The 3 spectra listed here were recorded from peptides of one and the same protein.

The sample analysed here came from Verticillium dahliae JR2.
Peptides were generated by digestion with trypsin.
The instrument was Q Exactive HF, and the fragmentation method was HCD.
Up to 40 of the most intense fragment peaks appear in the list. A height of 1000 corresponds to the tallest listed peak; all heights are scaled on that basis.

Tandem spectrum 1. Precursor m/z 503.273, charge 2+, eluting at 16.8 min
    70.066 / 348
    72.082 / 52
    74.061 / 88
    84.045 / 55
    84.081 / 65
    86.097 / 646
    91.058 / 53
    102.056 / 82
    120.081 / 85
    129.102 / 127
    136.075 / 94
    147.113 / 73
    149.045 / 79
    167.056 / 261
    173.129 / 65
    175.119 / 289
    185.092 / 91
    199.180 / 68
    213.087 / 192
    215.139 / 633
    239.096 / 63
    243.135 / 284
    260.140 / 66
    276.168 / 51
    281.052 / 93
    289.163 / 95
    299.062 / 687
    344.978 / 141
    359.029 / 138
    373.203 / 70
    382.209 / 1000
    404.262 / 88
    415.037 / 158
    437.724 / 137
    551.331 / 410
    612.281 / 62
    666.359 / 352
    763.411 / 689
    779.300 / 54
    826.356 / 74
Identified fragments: 175.119 -> y1 +R; 404.262 -> y3 +TK; 551.331 -> y4 +F; 276.168 -> y4(2+); 666.359 -> y5 +D; 763.411 -> y6 +P; 382.209 -> y6(2+); 243.135 -> b2 +LE; 373.203 -> y6-H2O(2+); 437.724 -> y7-H2O(2+); 215.139 -> a2; 185.092 -> PD-CO internal; 213.087 -> PD internal; 70.066 -> immonium P; 74.061 -> immonium T; 84.045 -> immonium E-H2O; 84.081 -> immonium K-NH3; 86.097 -> immonium L/I; 102.056 -> immonium E; 120.081 -> immonium F
First choice: LEPDFTKR 0.99

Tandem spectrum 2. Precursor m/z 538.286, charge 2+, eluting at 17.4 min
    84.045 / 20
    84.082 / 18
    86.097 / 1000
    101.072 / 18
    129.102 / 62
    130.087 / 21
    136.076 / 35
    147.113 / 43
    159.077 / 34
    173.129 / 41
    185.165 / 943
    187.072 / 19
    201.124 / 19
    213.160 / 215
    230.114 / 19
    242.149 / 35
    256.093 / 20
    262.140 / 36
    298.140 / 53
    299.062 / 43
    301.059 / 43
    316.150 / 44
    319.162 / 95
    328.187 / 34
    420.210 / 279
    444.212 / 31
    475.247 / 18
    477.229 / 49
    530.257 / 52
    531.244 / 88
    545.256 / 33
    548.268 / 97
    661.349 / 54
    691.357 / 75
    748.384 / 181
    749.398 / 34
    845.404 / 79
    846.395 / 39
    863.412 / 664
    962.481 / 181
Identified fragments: 147.113 -> y1 +K; 262.140 -> y2 +D; 319.162 -> y3 +G; 420.210 -> y4 +T; 548.268 -> y5 +Q; 661.349 -> y6 +L; 748.384 -> y7 +S; 863.412 -> y8 +D; 962.481 -> y9 +V; 213.160 -> b2 +IV; 328.187 -> b3 +D; 129.102 -> y1-H2O; 130.087 -> y1-NH3; 530.257 -> y5-H2O; 531.244 -> y5-NH3; 845.404 -> y8-H2O; 185.165 -> a2; 159.077 -> TG internal; 173.129 -> SL-CO internal; 201.124 -> SL internal; 230.114 -> QT internal; 242.149 -> LQ internal; 298.140 -> DSL-H2O internal; 316.150 -> DSL internal; 444.212 -> DSLQ internal; 84.045 -> immonium Q-NH3; 84.082 -> immonium K-NH3; 86.097 -> immonium L/I; 101.072 -> immonium Q
First choice: IVDSLQTGDK 0.99

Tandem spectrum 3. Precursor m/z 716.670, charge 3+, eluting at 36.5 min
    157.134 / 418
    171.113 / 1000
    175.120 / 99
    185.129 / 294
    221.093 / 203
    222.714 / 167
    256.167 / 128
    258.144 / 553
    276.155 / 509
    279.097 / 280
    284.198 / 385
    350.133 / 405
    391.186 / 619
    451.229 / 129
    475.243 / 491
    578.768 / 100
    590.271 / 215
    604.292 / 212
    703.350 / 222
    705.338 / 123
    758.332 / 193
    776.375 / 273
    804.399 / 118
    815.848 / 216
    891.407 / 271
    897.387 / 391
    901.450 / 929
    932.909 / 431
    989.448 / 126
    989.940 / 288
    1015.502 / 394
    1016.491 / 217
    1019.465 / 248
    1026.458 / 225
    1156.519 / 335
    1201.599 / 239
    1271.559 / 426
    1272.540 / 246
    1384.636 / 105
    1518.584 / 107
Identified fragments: 276.155 -> y2 +EK; 391.186 -> y3 +D; 604.292 -> y5 +NV; 705.338 -> y6 +T; 776.375 -> y7 +A; 891.407 -> y8 +D; 1019.465 -> y9 +Q; 1156.519 -> y10 +H; 578.768 -> y10(2+); 1271.559 -> y11 +D; 1384.636 -> y12 +I; 758.332 -> y13(2+) +M; 815.848 -> y14(2+) +D; 897.387 -> y15(2+) +Y; 932.909 -> y16(2+) +A; 989.448 -> y17(2+) +L; 171.113 -> b2 +VA; 284.198 -> b3 +L; 258.144 -> y2-H2O; 157.134 -> AL-CO internal; 185.129 -> AL internal; 256.167 -> ALA internal; 279.097 -> YD internal; 350.133 -> AYD internal
First choice: VALAYDMIDHQDATNVDEK 0.99
Probably co-isolated: YGSSYNEFSVNPTLDHYR (3+), giving 175.120 -> y1; 221.093 -> b2; 475.243 -> y3; 590.271 -> y4; 703.350 -> y5; 804.399 -> y6; 901.450 -> y7; 1015.502 -> y8; 1201.599 -> y10

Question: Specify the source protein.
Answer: Thioredoxin domain-containing protein (BJF96_g930, A0A2J8EDF3).

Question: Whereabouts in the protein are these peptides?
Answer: LEPDFTKR (61-68), VALAYDMIDHQDATNVDEK (110-128), IVDSLQTGDK (166-175).

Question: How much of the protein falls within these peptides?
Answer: Out of 228 residues, 37; that is 16%.